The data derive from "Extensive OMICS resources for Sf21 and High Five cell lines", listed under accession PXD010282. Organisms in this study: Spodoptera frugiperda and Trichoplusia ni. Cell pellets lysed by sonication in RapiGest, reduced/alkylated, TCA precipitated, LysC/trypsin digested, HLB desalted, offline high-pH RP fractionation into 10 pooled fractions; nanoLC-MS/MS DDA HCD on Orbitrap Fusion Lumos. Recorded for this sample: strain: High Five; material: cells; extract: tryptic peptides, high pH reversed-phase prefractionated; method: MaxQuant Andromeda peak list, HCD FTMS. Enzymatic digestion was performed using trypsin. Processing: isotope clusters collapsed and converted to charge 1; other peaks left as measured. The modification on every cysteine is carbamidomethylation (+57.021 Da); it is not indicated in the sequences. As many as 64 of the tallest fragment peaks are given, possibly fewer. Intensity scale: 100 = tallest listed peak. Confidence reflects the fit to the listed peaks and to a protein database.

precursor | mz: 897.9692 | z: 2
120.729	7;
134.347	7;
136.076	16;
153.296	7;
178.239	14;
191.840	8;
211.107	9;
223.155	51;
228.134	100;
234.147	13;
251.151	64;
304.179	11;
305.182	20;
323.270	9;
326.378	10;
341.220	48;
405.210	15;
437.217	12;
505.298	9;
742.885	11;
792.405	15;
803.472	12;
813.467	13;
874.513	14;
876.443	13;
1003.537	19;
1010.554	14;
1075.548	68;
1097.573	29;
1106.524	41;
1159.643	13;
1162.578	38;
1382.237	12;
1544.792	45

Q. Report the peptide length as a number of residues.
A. Its length is 19 residues.

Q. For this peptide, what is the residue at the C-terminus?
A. K, lysine.

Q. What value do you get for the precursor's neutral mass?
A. 1793.924 Da, from (m/z − 1.00728) × 2.

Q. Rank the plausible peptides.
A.
#1 HLADQAGVEAGGLASLASK, very strong

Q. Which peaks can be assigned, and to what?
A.
mz,ion
223.155,a2
228.134,internal AGV
234.147,y2
251.151,b2
304.179,b3-H2O
305.182,y3
437.217,b4
505.298,y5
792.405,b8
803.472,y9
874.513,y10
1003.537,y11
1106.524,b12
1159.643,y13
1544.792,y17

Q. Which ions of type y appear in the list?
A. y2, y3, y5, y9, y10, y11, y13 and y17.

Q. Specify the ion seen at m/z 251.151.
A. That's b2 at m/z 251.151, in other words the first 2 residues (HL), charge 1+.

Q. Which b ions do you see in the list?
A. b2, b4, b8 and b12.

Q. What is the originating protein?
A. Exonuclease 3'-5' domain-containing protein 2 (LOC113493047, A0A7E5VEA2, Trichoplusia ni), residues 134 to 152.